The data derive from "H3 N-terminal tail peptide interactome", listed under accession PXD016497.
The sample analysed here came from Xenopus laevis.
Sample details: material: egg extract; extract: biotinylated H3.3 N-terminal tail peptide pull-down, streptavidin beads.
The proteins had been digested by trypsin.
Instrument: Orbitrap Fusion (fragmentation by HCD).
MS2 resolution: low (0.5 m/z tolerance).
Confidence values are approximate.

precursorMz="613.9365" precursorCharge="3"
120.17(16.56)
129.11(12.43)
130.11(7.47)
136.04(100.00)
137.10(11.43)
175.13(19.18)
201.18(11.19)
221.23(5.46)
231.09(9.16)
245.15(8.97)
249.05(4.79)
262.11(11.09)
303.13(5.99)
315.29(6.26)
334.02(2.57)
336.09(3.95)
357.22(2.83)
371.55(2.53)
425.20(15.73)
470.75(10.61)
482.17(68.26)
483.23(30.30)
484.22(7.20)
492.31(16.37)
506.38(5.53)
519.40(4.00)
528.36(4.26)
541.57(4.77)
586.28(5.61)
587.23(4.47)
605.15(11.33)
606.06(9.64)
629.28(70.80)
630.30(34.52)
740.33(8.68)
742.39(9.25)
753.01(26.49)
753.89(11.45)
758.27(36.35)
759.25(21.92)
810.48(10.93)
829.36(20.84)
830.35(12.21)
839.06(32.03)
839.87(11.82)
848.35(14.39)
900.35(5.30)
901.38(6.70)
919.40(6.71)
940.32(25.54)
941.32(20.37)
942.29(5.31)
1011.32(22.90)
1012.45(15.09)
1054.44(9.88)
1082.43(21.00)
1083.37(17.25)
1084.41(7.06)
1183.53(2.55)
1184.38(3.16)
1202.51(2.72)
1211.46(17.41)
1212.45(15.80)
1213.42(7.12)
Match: YGDFRADDAAEFGYSR [0.99]
Formula: C81H110N22O28; Precursor mass error: +0.9 ppm; Intensity explained: 71%; Cleavages seen: 11 of 15; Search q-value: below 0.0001; Precursor neutral mass: 1838.788 Da; Order not fixed by the main ion series: F4-D8
Marked peaks: immonium F 120.17; immonium Y 136.04; y1 175.13; b2 221.23; y2-NH3 245.15; y2 262.11; y5^2 315.29; b3 336.09; y3 425.20; b8^2 470.75; y4 482.17; b9^2 506.38; b10^2 541.57; y5 629.28; y5 isotope 630.30; y6-H2O 740.33; y13^2 753.01; y6 758.27; y6 isotope 759.25; y14^2 810.48; y7 829.36; y7 isotope 830.35; y15^2 839.06; y8 900.35; b8 940.32; b9 1011.32; b9 isotope 1012.45; b10 1082.43; b10 isotope 1083.37; b11 1211.46; b11 isotope 1212.45